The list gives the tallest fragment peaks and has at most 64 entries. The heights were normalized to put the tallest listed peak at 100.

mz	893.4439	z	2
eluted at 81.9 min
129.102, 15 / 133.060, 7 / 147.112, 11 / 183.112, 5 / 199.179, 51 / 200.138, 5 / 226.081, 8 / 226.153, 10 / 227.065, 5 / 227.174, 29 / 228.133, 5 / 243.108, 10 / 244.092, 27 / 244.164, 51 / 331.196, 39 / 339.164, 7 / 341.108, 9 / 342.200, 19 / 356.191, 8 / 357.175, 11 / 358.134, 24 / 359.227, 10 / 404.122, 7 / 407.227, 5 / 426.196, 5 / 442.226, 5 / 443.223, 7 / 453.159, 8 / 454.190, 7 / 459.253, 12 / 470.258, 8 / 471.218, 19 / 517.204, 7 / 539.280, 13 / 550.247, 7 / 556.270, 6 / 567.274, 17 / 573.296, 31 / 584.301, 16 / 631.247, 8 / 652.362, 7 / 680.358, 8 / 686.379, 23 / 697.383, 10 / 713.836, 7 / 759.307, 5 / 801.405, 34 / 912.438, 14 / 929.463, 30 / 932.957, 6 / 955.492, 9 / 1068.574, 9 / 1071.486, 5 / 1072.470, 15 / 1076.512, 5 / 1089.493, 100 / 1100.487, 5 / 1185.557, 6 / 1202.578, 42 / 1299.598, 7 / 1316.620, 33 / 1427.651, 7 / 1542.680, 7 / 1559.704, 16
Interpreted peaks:
- y1 +K, 147.11
- y2 +P, 244.16
- y3 +S, 331.20
- y4 +Q, 459.25
- y5 +N, 573.30
- y6 +L, 686.38
- y7 +D, 801.41
- y8 +Q, 929.46
- y9 +C[Carbamidomethyl], 1089.49
- y10 +L, 1202.58
- y11 +N, 1316.62
- y13 +DQ, 1559.70
- b2 +LL, 227.17
- b3 +D, 342.20
- b4 +Q, 470.26
- b5 +N, 584.30
- b6 +L, 697.38
- b9 +C[Carbamidomethyl]QD, 1100.49
- y1-18, 129.10
- y2-18, 226.15
- y4-17, 442.23
- y5-17, 556.27
- y8-17, 912.44
- y9-18, 1071.49
- y9-17, 1072.47
- y10-17, 1185.56
- y11-17, 1299.60
- y12-17, 1427.65
- y12-18^2+, 713.84
- y13-17, 1542.68
- b5-17, 567.27
- b6-17, 680.36
- a2, 199.18
- internal NL-28, 200.14
- internal NL, 228.13
- internal QN, 243.11
- internal DQ, 244.09
- internal QNL, 356.19
- internal LDQ, 357.18
- internal DQN, 358.13
- internal C[Carbamidomethyl]QD, 404.12
- internal LNQS, 443.22
- internal LDQN, 471.22
- internal LC[Carbamidomethyl]QD, 517.20
Plausible peptides:
* LLDQNLC[Carbamidomethyl]QDLNQSPK (almost certain)
Monoisotopic mass: 1784.8727 Da
Error: +0.3 ppm
Cleavages seen: 13 of 14
From protein: Desmoplakin b (LOC115591463, A0A671W225)
Location: 1886-1900
Observed mass: 1784.873 Da

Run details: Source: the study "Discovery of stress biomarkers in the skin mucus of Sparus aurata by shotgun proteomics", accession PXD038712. Biological source: Sparus aurata. The protein sample was treated with trypsin for digestion. Instrument: Q Exactive.